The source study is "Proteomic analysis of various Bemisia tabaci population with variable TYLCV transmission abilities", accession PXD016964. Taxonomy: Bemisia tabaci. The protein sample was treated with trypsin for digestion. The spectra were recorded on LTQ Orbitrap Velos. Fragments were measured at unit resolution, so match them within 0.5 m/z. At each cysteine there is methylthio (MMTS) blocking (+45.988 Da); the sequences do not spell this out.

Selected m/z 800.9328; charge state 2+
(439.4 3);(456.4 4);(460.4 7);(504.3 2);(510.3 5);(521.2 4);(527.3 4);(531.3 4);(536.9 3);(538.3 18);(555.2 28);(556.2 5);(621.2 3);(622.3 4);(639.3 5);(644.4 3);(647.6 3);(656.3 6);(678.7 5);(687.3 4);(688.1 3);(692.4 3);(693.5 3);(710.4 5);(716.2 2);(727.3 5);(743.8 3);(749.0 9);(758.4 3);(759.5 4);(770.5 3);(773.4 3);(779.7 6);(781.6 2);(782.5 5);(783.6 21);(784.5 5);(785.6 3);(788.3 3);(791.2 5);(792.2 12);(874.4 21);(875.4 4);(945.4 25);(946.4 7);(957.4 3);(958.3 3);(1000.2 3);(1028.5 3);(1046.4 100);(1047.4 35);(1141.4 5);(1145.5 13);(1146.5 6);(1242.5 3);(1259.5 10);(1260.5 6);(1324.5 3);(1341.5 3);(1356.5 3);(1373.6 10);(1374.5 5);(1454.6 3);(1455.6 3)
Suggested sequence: NLNNVTADDLATVIK
How sure: very high
Next best: -
Mods: none; Calculated monoisotopic mass: 1599.8468 Da; Mass error: +2.7 ppm; Intensity explained: 70%; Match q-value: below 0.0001; Source protein: PurE domain-containing protein (BEMITA_LOCUS3432, A0A9P0A4H4); Residues: 230-244; Precursor neutral mass: 1599.851 Da
Assignments:
y4: 460.4
a5: 527.3
y5: 531.3
b5-NH3: 538.3
b5: 555.2
b5 13C: 556.2
b6-NH3: 639.3
y6: 644.4
b6: 656.3
b7: 727.3
y8: 874.4
y8 13C: 875.4
y9: 945.4
y9 13C: 946.4
b9: 957.4
y10-H2O: 1028.5
y10: 1046.4
y10 13C: 1047.4
b11: 1141.4
y11: 1145.5
y11 13C: 1146.5
y12: 1259.5
y12 13C: 1260.5
b13-NH3: 1324.5
b13: 1341.5
y13-NH3: 1356.5
y13: 1373.6
y13 13C: 1374.5
b14: 1454.6
b14 13C: 1455.6